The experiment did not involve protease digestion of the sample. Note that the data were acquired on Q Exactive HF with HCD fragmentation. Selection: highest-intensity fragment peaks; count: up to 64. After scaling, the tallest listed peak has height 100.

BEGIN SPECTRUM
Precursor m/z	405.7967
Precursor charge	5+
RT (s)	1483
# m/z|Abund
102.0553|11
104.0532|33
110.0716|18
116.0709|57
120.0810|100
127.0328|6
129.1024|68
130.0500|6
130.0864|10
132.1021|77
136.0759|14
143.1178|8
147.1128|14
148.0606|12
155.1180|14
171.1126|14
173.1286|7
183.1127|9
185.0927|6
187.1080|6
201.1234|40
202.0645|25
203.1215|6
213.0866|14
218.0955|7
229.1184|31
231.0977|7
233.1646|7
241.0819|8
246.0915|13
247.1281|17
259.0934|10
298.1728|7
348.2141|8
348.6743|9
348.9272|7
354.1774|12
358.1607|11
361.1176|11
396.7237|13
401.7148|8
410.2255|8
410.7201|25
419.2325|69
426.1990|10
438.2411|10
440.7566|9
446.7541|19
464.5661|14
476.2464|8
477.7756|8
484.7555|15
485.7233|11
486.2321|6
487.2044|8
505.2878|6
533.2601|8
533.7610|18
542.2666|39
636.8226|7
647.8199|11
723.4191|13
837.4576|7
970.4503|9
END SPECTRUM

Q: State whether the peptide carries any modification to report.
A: No modifications to list.

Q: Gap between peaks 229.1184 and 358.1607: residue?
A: The separation is 129.0423, consistent with glutamate (E) at residue mass 129.0426.

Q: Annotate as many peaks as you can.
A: 147.1128 -> y1; 426.1990 -> y7(2+); 533.7610 -> y9(2+); 647.8199 -> y11(2+); 464.5661 -> y12(3+); 229.1184 -> b2; 358.1607 -> b3; 487.2044 -> b4; 129.1024 -> y1-H2O; 130.0864 -> y1-NH3; 201.1234 -> a2; 102.0553 -> immonium E; 104.0532 -> immonium M; 110.0716 -> immonium H; 120.0810 -> immonium F

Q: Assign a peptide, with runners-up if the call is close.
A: {"VEEEFPDLSKHNNHMAK": "99%"}

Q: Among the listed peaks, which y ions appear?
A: y1, y7, y9, y11 and y12.

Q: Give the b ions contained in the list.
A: b2, b3 and b4.

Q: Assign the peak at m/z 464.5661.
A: That peak, m/z 464.5661, is y12(3+): the last 12 residues (PDLSKHNNHMAK), charge 3+.